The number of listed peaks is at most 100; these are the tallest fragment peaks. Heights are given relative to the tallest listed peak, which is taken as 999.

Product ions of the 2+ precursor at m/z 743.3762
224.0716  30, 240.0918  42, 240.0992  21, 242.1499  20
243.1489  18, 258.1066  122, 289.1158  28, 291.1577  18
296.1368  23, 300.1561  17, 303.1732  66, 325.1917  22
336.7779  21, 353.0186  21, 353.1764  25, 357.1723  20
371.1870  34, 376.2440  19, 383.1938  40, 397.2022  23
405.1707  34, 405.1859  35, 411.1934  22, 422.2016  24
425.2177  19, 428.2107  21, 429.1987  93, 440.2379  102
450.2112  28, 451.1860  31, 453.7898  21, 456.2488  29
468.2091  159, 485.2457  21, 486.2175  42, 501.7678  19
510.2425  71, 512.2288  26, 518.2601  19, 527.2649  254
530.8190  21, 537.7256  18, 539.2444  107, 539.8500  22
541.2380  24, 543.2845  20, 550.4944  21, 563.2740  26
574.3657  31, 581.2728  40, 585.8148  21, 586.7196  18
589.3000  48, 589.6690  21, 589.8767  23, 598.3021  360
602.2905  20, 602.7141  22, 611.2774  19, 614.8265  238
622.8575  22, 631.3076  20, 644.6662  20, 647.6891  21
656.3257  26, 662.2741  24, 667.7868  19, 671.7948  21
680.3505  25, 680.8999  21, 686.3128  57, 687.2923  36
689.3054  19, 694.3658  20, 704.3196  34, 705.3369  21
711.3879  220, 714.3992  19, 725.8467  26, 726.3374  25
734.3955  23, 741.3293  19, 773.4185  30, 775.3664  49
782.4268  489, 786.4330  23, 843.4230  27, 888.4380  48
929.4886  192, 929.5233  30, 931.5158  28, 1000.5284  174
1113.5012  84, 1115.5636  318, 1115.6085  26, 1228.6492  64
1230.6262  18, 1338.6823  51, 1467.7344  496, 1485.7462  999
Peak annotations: 240.10 is b2-18 | 242.15 is internal-QL | 258.11 is b2 | 296.14 is internal-ASH | 300.16 is internal-LDA | 303.17 is y2 | 353.18 is b3-18 | 371.19 is b3 | 428.21 is internal-QLDA | 440.24 is y3 | 456.25 is y8-18(2+) | 468.21 is b4-18 | 486.22 is b4 | 510.24 is y4-17 | 527.26 is y4 | 539.24 is b5-18 | 581.27 is y5-17 | 598.30 is y5 | 614.83 is y11(2+) | 656.33 is b12(2+) | 686.31 is b6-18 | 687.29 is b6-17 | 694.37 is y6-17 | 704.32 is b6 | 711.39 is y6 | 775.37 is b7 | 782.43 is y7 | 888.44 is b8 | 929.49 is y8 | 1000.53 is y9 | 1115.56 is y10 | 1228.65 is y11 | 1338.68 is y12-18 | 1485.75 is parent
ID: EQLDAFALASHQR
Assignment confidence: 99%
Modified residues: none | Formula: C64H100N20O21 | Calculated monoisotopic mass: 1484.7372 Da | Precursor error: +0.4 ppm | Intensity explained: 68% | Cleavages seen: 11 of 12 | Source protein: 3-ketoacyl-CoA thiolase (CCNA_00820, A0A0H3C6D4) | Residues: 171-183 | Neutral mass: 1484.738 Da | Residues whose order the peaks leave open: E1-Q2

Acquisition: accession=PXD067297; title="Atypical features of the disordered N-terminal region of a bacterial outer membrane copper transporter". The sample material stems from Caulobacter vibrioides NA1000. Caulobacter vibrioides strains with mutated or truncated PcoB (outer membrane copper transporter) and PcoA were compared by proteomics of periplasmic/outer membrane fractions. The study asks how the PcoB N-terminal domain affects PcoA and PcoB abundance and stability. The sample: strain: NA1000; medium: PYE. Digest: trypsin. For these measurements the instrument was timsTOF Pro.